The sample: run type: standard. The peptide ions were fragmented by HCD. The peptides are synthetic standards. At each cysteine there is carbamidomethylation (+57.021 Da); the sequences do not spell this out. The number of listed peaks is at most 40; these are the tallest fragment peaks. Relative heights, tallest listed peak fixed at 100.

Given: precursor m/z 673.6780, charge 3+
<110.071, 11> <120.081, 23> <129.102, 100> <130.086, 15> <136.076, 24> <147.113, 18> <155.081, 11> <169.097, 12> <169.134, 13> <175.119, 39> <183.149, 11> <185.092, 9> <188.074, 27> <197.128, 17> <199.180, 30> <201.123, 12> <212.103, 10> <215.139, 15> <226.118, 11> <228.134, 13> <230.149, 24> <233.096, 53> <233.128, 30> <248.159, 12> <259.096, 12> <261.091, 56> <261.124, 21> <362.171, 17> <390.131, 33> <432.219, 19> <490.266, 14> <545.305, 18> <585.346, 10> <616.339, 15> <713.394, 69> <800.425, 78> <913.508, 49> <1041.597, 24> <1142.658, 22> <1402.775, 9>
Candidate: MEELNPYTKISPALGAER, probability 0.99
Molecular formula: C88H143N23O29S; Calculated mass: 2018.0143 Da; Precursor mass error: -1.0 ppm; Backbone bonds with an ion: 12 of 17; Precursor neutral mass: 2018.012 Da; Residues whose order the peaks leave open: M1-E2, L4-N5, P6-Y7, G15-E17
Ions assigned: 136.076 -> Y immonium; 169.097 -> int PA; 175.119 -> y1; 185.092 -> int SP; 201.123 -> int IS; 212.103 -> int NP; 228.134 -> int LN; 230.149 -> int TK; 233.096 -> a2; 233.128 -> int PY-CO; 261.091 -> b2; 261.124 -> int PY; 362.171 -> int PYT; 390.131 -> b3; 432.219 -> y4; 490.266 -> int PYTK; 545.305 -> y5; 616.339 -> y6; 713.394 -> y7; 800.425 -> y8; 913.508 -> y9; 1041.597 -> y10; 1142.658 -> y11; 1402.775 -> y13